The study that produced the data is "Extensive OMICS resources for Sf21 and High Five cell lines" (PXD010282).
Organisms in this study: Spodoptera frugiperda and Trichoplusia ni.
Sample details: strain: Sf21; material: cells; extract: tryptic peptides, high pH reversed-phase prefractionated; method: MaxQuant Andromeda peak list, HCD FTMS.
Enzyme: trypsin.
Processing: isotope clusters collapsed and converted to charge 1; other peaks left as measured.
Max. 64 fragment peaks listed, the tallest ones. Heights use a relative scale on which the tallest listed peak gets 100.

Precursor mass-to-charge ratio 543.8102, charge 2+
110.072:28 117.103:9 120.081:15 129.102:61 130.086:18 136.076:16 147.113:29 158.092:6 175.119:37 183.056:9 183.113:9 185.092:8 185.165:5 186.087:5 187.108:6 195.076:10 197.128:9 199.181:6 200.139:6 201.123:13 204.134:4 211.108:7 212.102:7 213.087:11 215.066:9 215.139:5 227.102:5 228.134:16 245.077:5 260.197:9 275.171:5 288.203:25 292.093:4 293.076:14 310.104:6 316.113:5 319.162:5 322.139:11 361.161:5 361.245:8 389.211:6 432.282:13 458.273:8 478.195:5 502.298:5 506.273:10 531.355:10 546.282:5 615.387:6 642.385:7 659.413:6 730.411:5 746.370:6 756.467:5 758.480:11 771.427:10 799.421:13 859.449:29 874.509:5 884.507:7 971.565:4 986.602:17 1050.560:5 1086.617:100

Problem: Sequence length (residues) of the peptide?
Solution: Residue count: 9.

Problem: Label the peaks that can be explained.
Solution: 175.119 y1 +R, 288.203 y2 +L, 502.298 y4 +DV, 615.387 y5 +L, 730.411 y6 +D, 859.449 y7 +E, 799.421 b7, 158.092 y1-NH3, 771.427 a7, 1086.617 precursor

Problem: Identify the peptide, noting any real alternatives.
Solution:
  VKEDLDVLR (prob. 95%)

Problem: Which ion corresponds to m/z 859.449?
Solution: The signal at m/z 859.449 corresponds to y7, namely the last 7 residues (EDLDVLR), charge 1+.

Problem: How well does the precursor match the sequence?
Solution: m/z calculated: 543.8113. Resulting error: -2.0 ppm.

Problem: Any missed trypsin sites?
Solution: 1 missed: after K2.